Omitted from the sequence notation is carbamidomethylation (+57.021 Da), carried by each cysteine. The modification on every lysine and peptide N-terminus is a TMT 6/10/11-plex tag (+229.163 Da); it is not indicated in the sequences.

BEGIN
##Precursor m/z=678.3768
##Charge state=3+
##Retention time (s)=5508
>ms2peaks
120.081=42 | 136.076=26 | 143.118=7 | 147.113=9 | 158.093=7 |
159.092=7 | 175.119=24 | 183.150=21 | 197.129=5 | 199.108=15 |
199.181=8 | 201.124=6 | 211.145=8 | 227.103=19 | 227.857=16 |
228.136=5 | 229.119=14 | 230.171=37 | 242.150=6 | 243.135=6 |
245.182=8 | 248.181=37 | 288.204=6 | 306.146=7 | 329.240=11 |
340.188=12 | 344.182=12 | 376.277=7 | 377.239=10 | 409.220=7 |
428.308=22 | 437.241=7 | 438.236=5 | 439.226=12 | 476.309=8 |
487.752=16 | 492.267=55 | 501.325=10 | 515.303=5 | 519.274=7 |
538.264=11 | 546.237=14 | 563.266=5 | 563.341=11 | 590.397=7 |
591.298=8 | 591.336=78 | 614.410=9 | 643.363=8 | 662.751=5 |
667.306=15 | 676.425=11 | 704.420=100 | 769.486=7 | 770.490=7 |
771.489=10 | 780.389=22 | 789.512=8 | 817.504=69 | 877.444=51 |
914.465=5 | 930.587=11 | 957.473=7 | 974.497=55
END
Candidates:
1) FDVILIEPPLEEYAR | 0.99
Modified residues: only the fixed ones
Calculated mass: 2032.1084 Da
Share of listed intensity explained: 71%
Bonds covered: 13 of 14
Protein match: N(6)-adenosine-methyltransferase non-catalytic subunit METTL14 (Mettl14, Q9VLP7)
Location: 158-172
Species: Drosophila melanogaster
Precursor neutral mass: 2032.109 Da
Stretches of unproven order: Y13-A14
Matched peaks: 120.08 is F immonium, 136.08 is Y immonium, 158.09 is y1-NH3, 175.12 is y1, 183.15 is internal PL-CO, 199.11 is internal EP-CO, 211.15 is internal PL, 227.10 is internal EP, 230.17 is cleaved tag, 243.14 is internal IE, 340.19 is internal IEP, 377.24 is b1, 409.22 is y3, 437.24 is internal IEPP, 439.23 is y7++, 487.75 is y8++, 492.27 is b2, 538.26 is y4, 563.34 is a3, 591.34 is b3, 667.31 is y5, 676.43 is a4, 704.42 is b4, 780.39 is y6, 789.51 is a5, 817.50 is b5, 877.44 is y7, 930.59 is b6, 957.47 is y8-NH3, 974.50 is y8

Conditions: Sample organism: Drosophila melanogaster. Sample conditions: extract: iPOND streptavidin pull-down of EdU-labelled nascent chromatin; multiplexed conditions: EdU pulse and thymidine chase replicates. The digestion used trypsin. Tandem mass spectra were obtained by HCD.